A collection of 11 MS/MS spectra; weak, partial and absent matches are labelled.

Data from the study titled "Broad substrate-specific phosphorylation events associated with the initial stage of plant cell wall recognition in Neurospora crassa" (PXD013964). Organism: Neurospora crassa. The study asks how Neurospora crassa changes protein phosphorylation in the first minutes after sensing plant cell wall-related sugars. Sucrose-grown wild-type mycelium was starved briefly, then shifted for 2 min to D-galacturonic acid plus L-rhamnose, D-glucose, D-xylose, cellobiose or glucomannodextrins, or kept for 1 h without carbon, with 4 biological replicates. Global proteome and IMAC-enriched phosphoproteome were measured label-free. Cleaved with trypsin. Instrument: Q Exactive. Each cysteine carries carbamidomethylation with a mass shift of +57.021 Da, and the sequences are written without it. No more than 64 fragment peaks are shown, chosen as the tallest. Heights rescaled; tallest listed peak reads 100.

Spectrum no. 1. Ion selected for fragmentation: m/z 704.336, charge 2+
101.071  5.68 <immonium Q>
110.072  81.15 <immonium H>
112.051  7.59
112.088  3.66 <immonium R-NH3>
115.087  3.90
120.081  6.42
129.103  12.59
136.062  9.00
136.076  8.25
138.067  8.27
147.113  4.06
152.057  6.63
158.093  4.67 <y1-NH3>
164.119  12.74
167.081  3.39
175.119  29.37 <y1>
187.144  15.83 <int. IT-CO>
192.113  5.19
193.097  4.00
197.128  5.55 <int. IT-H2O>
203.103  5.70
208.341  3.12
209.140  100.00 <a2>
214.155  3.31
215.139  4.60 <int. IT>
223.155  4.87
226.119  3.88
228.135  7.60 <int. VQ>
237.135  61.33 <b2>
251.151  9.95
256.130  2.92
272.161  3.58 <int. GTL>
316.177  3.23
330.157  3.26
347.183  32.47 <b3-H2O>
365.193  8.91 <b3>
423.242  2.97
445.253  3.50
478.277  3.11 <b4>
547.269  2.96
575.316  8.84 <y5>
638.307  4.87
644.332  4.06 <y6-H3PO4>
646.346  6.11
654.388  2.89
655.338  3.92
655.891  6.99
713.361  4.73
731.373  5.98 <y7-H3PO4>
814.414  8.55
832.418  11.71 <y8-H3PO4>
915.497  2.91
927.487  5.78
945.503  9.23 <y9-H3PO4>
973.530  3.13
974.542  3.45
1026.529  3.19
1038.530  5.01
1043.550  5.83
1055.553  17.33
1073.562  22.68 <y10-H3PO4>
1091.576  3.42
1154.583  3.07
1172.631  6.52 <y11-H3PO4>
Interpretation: HVQITSS[Phospho]GTLER
Match probability: 70%
Other candidates: HVQITS[Phospho]SGTLER (confidence 20%)

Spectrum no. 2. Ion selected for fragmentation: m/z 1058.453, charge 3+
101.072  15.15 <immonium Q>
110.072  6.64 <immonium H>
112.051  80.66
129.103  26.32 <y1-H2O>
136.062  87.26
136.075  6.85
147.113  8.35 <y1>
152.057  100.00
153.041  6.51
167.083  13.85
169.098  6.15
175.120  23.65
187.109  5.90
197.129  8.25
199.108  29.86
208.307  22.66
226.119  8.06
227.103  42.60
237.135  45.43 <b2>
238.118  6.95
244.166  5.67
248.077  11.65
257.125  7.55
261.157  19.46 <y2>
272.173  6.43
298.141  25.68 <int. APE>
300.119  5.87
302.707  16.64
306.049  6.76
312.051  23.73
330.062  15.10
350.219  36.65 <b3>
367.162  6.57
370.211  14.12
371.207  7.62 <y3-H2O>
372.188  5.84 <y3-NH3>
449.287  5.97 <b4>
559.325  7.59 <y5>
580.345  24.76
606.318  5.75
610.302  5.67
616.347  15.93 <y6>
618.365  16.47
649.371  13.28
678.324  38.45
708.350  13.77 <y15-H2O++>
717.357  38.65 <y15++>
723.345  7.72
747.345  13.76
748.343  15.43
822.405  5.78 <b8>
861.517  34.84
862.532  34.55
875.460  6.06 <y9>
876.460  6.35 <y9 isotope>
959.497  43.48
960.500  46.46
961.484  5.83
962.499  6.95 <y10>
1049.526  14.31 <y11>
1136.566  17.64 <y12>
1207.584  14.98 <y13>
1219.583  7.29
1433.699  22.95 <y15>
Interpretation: VHLVGDSNS[Phospho]NSGSAS[Phospho]PAPEASSSSATGGIQNK
Match probability: 30%
Other candidates: VHLVGDSNSNS[Phospho]GSAS[Phospho]PAPEASSSSATGGIQNK (confidence 20%); VHLVGDSNSNSGS[Phospho]AS[Phospho]PAPEASSSSATGGIQNK (confidence 15%); VHLVGDS[Phospho]NSNSGSAS[Phospho]PAPEASSSSATGGIQNK (confidence 10%)

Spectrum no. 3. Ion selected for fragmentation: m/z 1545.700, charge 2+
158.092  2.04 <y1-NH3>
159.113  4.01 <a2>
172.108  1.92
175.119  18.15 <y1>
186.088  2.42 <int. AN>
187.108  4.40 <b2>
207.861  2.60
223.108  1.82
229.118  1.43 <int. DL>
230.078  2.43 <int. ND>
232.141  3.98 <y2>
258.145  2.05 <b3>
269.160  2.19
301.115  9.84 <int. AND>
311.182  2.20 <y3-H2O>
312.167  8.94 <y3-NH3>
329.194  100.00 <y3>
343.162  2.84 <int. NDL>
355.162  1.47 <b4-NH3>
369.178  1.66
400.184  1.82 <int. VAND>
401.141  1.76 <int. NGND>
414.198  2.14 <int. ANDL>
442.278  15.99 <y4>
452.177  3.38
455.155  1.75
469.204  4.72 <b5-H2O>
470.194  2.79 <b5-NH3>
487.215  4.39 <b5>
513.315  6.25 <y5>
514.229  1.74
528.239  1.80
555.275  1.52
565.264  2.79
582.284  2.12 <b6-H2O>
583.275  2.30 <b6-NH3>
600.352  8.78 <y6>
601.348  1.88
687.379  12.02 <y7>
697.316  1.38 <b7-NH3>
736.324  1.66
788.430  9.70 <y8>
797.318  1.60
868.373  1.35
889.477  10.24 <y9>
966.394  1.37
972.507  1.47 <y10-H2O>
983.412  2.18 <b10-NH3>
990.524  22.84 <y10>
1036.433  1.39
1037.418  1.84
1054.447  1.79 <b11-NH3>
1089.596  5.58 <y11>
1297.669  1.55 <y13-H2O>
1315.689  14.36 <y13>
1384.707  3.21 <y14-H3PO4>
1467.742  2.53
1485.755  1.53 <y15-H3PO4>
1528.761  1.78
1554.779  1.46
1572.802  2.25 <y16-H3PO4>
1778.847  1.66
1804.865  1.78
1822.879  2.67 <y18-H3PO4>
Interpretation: SVANDLNGNDAVSYSTS[Phospho]PEVTTTSSALPGR
Match probability: 90%

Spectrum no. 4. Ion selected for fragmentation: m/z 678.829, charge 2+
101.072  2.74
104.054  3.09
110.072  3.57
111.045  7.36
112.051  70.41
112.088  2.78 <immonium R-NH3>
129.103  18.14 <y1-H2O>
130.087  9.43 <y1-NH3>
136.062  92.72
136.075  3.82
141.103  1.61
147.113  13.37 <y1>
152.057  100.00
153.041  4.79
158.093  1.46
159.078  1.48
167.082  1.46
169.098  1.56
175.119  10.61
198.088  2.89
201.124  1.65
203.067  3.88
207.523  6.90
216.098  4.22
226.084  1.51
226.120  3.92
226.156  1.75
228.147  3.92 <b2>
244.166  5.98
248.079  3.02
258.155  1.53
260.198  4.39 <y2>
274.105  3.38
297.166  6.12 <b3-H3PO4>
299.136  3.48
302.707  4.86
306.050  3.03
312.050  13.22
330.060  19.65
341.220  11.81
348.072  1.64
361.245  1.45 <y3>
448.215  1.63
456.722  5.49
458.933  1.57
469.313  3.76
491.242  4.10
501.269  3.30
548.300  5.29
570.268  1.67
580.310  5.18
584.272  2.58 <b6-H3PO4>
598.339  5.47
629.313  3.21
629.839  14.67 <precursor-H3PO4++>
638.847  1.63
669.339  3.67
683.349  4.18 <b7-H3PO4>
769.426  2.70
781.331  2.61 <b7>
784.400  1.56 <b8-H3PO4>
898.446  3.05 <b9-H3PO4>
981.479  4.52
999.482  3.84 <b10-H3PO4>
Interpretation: RAS[Phospho]GTEVTNTIK
Match probability: 60%
Other candidates: RASGT[Phospho]EVTNTIK (confidence 25%)

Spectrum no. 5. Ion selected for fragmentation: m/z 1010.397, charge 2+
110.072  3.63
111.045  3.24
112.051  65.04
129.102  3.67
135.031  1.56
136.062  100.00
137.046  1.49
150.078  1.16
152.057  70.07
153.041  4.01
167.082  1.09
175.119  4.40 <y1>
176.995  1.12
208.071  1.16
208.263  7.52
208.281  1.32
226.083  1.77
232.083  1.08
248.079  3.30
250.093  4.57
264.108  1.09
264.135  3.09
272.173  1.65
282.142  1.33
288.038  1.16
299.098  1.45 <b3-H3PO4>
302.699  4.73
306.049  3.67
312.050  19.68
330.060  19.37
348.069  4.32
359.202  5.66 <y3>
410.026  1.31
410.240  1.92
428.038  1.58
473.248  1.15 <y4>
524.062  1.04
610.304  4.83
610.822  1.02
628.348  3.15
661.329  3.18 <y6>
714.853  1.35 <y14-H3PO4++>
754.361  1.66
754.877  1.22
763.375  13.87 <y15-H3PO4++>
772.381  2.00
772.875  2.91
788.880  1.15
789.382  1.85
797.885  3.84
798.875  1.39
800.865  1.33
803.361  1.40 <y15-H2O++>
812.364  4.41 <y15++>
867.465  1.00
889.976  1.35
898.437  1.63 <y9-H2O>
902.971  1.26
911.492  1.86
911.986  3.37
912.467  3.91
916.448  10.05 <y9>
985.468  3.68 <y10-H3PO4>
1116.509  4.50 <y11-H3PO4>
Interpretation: NDS[Phospho]PPSKMS[Phospho]PGTSTNPSR
Match probability: 90%

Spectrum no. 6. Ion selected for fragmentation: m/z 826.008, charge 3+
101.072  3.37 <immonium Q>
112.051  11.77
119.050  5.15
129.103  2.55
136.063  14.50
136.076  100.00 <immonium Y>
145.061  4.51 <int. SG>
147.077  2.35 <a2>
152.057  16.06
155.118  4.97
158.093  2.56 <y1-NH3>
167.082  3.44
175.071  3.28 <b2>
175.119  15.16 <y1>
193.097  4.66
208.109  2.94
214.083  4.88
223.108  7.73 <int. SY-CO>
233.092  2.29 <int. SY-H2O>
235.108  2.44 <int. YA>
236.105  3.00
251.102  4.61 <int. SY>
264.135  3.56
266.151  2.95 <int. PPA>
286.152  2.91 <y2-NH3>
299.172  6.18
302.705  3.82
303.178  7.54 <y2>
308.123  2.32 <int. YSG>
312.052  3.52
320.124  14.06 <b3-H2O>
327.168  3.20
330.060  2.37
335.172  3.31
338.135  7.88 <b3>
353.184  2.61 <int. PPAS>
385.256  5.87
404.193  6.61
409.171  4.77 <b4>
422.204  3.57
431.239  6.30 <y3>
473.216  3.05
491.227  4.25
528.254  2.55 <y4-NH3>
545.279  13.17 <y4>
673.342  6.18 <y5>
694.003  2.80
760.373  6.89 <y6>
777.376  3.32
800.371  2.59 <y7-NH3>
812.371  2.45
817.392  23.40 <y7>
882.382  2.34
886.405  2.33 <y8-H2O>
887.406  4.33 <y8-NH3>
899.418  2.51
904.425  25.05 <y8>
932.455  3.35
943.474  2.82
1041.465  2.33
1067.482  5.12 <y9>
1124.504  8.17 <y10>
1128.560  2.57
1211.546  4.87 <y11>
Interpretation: SSYASS[Phospho]PPASSYSGYSGSQNQQR
Match probability: 60%
Other candidates: SSYASSPPASS[Phospho]YSGYSGSQNQQR (confidence 15%); SSYASSPPAS[Phospho]SYSGYSGSQNQQR (confidence 10%); SSYAS[Phospho]SPPASSYSGYSGSQNQQR (confidence 10%)

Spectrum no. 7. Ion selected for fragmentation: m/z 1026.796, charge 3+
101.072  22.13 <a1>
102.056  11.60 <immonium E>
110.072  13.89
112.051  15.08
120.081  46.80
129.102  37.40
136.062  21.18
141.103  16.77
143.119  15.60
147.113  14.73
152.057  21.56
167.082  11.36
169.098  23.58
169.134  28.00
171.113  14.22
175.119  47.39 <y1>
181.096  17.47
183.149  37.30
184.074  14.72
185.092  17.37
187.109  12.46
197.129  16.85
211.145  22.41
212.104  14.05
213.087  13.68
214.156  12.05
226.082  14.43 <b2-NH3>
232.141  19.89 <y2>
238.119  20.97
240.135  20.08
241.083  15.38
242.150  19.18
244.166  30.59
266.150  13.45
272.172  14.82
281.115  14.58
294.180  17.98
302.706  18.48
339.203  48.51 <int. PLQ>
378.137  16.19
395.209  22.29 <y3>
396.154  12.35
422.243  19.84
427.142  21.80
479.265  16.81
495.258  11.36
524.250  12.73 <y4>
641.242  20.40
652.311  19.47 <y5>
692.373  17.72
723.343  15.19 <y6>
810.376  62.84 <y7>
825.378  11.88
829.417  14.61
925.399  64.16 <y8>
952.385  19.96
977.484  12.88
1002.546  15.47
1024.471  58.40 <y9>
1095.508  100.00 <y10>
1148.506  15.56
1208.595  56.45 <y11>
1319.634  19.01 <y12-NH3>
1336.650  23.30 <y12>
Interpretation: QNS[Phospho]TATKEPSVAGT[Phospho]PLQIAVDSAQEYGR
Match probability: 25%
Other candidates: QNST[Phospho]ATKEPSVAGT[Phospho]PLQIAVDSAQEYGR (confidence 15%); QNSTAT[Phospho]KEPSVAGT[Phospho]PLQIAVDSAQEYGR (confidence 10%); QNS[Phospho]TATKEPS[Phospho]VAGTPLQIAVDSAQEYGR (confidence 10%)

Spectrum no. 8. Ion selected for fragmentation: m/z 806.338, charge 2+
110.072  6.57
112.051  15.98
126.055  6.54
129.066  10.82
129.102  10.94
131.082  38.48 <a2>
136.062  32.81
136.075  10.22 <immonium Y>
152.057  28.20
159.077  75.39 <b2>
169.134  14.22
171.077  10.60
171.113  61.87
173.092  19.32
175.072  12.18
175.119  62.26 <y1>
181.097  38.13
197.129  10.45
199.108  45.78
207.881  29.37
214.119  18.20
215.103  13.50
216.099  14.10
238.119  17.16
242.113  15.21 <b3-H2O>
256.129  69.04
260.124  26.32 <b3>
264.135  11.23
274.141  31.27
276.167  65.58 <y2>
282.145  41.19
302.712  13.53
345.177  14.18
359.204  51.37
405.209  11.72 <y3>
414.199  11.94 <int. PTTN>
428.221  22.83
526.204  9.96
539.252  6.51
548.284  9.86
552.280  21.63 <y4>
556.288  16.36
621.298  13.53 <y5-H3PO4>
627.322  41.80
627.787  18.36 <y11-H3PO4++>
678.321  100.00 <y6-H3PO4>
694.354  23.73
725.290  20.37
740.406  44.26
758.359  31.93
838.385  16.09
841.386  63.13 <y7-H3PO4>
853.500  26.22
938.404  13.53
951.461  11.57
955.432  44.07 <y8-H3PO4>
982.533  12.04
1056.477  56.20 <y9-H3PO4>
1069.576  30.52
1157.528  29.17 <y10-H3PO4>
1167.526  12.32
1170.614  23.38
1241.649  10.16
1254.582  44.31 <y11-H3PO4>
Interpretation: SATPTTNYGS[Phospho]FETR
Match probability: 99%

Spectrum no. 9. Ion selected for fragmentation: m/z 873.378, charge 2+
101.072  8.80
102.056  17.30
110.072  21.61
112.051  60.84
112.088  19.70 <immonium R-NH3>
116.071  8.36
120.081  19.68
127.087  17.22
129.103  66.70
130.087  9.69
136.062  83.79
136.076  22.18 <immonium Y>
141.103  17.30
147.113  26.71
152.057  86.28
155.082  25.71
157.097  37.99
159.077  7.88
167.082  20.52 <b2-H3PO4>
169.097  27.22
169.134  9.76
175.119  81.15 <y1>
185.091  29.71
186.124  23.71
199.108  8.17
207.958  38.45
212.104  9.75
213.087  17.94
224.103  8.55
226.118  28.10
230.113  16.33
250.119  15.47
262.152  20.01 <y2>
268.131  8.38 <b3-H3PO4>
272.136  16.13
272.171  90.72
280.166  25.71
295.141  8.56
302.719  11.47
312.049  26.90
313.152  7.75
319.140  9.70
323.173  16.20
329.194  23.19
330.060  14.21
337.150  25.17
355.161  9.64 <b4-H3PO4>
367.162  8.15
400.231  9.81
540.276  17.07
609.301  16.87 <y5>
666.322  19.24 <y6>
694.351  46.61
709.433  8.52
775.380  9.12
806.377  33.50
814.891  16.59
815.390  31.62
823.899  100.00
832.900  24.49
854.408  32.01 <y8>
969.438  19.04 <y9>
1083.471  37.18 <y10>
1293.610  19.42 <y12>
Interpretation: S[Phospho]PTSPLNDTSGPYSSR
Match probability: 55%
Other candidates: SPTS[Phospho]PLNDTSGPYSSR (confidence 25%); SPT[Phospho]SPLNDTSGPYSSR (confidence 10%)

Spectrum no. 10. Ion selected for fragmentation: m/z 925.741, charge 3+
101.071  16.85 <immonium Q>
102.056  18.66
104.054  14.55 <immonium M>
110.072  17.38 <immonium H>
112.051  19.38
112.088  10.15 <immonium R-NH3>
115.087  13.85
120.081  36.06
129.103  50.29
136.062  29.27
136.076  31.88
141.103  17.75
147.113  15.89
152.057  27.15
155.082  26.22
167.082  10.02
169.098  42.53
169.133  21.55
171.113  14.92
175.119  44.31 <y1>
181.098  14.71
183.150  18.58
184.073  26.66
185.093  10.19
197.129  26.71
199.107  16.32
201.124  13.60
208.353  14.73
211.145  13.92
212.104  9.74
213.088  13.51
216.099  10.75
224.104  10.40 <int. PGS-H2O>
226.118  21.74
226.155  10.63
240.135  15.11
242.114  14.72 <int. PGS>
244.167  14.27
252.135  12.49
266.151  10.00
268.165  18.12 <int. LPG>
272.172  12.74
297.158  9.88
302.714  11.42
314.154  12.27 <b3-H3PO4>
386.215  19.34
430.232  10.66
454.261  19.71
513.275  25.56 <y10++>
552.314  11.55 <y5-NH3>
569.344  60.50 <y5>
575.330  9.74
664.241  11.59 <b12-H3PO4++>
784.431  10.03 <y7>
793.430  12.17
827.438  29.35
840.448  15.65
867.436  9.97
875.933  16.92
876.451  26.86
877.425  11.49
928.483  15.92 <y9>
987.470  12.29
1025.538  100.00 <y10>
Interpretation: S[Phospho]MINDMDGHNDDVLLPGSSQPPLSR
Match probability: 90%

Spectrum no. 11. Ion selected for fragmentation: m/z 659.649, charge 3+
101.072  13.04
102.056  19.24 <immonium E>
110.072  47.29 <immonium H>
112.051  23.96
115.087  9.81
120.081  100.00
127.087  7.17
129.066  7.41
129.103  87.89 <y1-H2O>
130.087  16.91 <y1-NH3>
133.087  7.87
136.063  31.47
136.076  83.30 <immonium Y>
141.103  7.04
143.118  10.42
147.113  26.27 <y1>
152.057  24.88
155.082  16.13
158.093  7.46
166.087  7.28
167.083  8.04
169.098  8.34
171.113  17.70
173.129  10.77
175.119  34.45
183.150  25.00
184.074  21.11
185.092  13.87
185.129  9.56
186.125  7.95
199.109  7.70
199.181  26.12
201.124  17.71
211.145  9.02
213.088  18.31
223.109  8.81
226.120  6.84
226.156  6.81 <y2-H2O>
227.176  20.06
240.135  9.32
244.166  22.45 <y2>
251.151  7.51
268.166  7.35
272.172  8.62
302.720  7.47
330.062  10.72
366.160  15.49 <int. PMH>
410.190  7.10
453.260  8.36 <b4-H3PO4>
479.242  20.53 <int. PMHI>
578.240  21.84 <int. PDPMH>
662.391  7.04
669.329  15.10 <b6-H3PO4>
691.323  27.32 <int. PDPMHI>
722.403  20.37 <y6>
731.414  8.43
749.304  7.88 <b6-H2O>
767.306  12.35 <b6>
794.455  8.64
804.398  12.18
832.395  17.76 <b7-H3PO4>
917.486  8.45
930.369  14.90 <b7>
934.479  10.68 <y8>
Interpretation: NRS[Phospho]ISEYIPDPMHIPK
Match probability: 75%
Other candidates: NRSIS[Phospho]EYIPDPMHIPK (confidence 15%)